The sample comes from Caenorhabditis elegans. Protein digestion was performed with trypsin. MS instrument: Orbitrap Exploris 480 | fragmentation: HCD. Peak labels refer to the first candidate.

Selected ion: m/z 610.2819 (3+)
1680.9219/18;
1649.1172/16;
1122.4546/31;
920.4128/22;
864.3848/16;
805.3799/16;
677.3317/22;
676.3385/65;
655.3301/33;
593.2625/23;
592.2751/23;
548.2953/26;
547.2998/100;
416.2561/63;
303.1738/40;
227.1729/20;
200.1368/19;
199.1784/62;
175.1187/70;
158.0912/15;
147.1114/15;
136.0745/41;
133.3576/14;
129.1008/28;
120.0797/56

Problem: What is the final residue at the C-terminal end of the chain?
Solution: The residue is arginine (R).

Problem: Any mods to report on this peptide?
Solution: No reportable modification.

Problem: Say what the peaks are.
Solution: Y immonium 136.0745, y1-NH3 158.0912, y1 175.1187, a2 199.1784, b2 227.1729, y2 303.1738, y3 416.2561, y4 547.2998, y5 676.3385, y6 805.3799, y7 920.4128, y9 1122.4546

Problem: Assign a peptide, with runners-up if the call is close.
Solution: LLTTDYSDDEEMLQR
Probability: 99%
Other candidates: none in contention

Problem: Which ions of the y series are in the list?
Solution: y1, y2, y3, y4, y5, y6, y7 and y9.